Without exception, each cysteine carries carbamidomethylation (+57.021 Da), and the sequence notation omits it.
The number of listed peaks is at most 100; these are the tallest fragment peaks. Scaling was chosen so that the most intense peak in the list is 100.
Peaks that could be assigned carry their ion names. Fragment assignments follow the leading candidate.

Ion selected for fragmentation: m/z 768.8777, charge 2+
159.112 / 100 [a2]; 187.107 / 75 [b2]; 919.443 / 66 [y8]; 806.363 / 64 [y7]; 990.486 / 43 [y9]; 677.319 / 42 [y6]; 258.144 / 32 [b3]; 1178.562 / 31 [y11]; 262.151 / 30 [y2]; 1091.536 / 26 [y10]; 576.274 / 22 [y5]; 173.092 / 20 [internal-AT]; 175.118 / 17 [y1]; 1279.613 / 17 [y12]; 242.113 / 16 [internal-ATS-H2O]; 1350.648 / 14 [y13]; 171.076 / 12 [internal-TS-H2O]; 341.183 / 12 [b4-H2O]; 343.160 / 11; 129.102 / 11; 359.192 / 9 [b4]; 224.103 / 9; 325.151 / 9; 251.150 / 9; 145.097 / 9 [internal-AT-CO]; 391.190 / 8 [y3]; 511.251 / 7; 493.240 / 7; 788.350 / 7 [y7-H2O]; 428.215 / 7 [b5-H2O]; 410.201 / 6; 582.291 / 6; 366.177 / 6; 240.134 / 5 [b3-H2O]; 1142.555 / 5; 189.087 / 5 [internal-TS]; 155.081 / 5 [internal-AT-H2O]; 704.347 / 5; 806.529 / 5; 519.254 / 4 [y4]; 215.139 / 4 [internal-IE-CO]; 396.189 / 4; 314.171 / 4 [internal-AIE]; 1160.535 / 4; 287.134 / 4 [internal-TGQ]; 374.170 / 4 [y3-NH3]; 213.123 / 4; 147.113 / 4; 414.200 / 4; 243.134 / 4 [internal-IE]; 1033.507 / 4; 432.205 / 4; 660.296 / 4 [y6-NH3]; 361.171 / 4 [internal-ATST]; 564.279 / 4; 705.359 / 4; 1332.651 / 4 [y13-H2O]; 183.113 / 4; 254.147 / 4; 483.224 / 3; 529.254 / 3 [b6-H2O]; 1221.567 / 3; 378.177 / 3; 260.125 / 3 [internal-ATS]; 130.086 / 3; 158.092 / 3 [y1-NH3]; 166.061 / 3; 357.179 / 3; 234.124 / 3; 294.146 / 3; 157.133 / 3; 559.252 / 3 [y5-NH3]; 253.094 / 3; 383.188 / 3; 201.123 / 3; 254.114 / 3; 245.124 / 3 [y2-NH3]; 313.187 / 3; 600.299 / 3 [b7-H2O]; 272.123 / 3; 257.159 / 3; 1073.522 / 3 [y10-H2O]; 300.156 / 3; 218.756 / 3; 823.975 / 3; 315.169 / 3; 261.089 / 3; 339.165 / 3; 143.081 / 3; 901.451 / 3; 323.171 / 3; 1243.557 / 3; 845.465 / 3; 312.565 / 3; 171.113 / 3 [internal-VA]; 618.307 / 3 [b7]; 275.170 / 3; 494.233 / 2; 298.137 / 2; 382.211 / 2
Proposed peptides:
* SVATSTAIETGQESR [almost certain]
Modifications: none; Molecular formula: C61H105N19O27; Calculated mass: 1535.7427 Da; Mass error: -1.2 ppm; Cleavages seen: 13 of 14; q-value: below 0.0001; Source protein: Uncharacterized protein (PMI2230, B4F215); Neutral mass: 1535.741 Da; Order taken from the database: S1-V2

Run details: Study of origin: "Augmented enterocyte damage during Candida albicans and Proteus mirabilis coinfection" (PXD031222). Species in the dataset: Candida albicans and Proteus mirabilis HI4320. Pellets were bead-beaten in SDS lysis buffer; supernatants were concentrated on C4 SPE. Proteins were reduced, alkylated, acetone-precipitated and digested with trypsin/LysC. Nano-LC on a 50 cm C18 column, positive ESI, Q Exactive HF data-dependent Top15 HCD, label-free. The digesting enzyme was trypsin. Spectra from Q Exactive HF.